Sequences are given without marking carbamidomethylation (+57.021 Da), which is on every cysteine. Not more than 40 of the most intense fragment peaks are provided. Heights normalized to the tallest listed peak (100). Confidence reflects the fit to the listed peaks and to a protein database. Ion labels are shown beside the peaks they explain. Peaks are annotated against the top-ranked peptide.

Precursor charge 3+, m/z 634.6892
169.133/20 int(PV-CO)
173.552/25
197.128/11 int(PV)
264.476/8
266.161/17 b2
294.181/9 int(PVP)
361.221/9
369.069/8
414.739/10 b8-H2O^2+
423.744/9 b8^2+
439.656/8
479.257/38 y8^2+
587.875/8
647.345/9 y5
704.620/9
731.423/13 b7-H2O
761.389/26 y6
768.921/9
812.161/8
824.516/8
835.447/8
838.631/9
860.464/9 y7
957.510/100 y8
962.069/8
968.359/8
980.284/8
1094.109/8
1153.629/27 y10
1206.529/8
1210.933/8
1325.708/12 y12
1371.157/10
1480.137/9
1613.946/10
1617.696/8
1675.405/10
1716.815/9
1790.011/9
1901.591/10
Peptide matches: {"HKTPITAPVPVNSEKQR": 0.99}
Formula: C83H140N26O25
Error: -1.3 ppm
Share of listed intensity explained: 56%
Bonds covered: 8 of 16
Precursor neutral mass: 1901.046 Da

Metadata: Enzyme used for proteolysis: trypsin. Tandem mass spectra were obtained on Orbitrap Fusion.